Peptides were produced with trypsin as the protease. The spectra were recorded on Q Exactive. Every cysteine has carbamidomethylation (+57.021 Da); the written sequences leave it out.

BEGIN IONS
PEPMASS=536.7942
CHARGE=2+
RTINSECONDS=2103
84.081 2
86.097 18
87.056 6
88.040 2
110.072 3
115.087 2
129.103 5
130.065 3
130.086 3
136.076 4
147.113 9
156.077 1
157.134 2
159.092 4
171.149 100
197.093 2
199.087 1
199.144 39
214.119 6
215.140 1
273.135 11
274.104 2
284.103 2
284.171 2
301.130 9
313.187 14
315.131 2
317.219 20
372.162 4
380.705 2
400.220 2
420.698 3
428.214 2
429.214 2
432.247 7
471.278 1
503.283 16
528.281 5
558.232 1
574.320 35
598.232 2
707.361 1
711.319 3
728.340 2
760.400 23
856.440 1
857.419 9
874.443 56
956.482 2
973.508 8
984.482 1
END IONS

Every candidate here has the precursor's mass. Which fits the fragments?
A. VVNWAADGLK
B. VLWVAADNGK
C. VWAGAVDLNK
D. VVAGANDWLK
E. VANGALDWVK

The answer is A. Matched b and y fragment ions: 11 for A, 2 for B, 2 for C, 4 for D and 3 for E.

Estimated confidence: 99%
Ions assigned:
- 171.149: a2
- 874.443: y8
- 199.144: b2
- 574.320: y6
- 760.400: y7
- 317.219: y3
- 86.097: imm L/I
- 503.283: y5
- 313.187: b3
- 273.135: int NW-CO
- 147.113: y1
- 857.419: y8-NH3
- 301.130: int NW
- 973.508: y9
- 432.247: y4
- 87.056: imm N
- 214.119: int VN
- 129.103: y1-H2O
- 528.281: prec-NH3++
- 372.162: int NWA
- 159.092: imm W
- 130.086: y1-NH3
- 84.081: imm K-NH3
- 429.214: y8-NH3++
- 956.482: y9-NH3
- 380.705: y7++
- 88.040: imm D
- 315.131: int AADG
- 856.440: y8-H2O